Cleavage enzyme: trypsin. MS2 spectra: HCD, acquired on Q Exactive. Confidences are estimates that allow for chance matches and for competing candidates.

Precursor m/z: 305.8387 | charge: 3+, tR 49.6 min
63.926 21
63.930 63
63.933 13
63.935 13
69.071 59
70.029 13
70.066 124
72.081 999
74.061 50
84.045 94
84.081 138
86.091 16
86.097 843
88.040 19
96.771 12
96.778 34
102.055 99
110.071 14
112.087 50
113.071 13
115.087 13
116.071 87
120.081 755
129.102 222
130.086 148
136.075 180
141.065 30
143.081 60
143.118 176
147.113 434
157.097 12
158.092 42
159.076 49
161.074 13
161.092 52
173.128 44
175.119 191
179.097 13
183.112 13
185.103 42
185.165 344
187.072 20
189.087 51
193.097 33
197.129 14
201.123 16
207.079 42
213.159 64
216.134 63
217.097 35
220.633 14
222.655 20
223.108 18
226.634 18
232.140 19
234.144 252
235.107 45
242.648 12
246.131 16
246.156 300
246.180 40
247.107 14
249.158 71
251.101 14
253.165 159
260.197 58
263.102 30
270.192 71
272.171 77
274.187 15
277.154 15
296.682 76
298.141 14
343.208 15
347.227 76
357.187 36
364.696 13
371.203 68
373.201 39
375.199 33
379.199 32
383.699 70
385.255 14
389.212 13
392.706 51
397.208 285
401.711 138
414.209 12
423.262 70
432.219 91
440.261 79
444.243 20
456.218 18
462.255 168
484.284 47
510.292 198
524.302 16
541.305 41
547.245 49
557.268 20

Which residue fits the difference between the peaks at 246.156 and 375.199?
A difference of 129.043 is observed; it matches glutamate (E), residue mass 129.043.

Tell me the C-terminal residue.
Arginine (R)

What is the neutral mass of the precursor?
It comes to 914.494 Da, via (m/z − 1.00728) × 3.

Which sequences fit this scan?
IRVDGEAR
Match probability: 99%

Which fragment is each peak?
imm. V at 72.08 | imm. E-H2O at 84.05 | imm. L/I at 86.10 | imm. D at 88.04 | imm. E at 102.06 | imm. R-NH3 at 112.09 | y1-NH3 at 158.09 | y1 at 175.12 | y3-H2O²⁺ at 179.10 | b4²⁺ at 242.65 | y2 at 246.16 | b2-NH3 at 253.17 | b2 at 270.19 | y3-H2O at 357.19 | b7²⁺ at 371.20 | y3 at 375.20 | y7-H2O²⁺ at 392.71 | y7²⁺ at 401.71 | y4-H2O at 414.21 | y4 at 432.22 | b4 at 484.28 | b5 at 541.31 | y5 at 547.25

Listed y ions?
y1, y2, y3, y4, y5 and y7.

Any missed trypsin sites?
It contains 1, located after R2.